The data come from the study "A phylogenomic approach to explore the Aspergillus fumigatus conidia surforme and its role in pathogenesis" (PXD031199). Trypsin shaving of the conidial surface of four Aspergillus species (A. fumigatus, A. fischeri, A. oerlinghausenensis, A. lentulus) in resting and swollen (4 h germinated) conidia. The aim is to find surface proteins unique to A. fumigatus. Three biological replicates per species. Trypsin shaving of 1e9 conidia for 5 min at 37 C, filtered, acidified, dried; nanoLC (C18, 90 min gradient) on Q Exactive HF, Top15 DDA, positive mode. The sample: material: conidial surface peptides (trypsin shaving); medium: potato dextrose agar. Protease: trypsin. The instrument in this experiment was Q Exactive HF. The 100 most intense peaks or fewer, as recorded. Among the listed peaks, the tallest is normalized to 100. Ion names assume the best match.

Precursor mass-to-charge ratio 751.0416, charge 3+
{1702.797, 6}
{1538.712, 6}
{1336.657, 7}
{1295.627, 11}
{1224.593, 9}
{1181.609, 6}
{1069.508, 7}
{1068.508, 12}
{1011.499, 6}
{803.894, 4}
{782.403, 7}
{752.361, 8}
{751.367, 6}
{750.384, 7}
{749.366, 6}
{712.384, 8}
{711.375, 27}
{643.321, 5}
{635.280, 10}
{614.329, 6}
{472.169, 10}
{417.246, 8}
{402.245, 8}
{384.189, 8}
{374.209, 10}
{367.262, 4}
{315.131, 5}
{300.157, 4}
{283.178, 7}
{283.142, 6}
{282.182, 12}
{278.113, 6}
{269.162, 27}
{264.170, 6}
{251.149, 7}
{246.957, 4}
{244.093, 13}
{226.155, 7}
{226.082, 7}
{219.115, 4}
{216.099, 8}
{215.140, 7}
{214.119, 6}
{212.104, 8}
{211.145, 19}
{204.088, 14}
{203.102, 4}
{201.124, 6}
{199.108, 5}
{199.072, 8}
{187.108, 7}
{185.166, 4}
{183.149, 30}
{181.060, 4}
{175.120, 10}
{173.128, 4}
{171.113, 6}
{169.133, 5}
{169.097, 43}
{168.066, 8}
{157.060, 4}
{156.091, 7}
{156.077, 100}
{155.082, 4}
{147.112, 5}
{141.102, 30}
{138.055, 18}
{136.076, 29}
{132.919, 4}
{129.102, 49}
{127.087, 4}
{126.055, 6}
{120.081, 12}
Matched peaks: {"136.08": "imm Y", "141.10": "a2+", "156.08": "y1+", "169.10": "b2+", "214.12": "internal GVG", "251.15": "y2-H2O+", "264.17": "b3-H2O+", "269.16": "y2+", "282.18": "b3+", "283.14": "internal GPQ", "315.13": "internal NEA", "374.21": "internal PLY", "384.19": "y3+", "782.40": "y15++", "1336.66": "y12+"}
Leading candidate: APLYNEAGVGPQARESVQDLH
Chance of being right: 90%
Formula: C97H151N29O33; Calculated mass: 2250.1029 Da; Precursor error: +0.0 ppm; Explained intensity: 38%; Cleavages seen: 7 of 20; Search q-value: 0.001; Neutral mass: 2250.103 Da; Specificity: one end was not made by the enzyme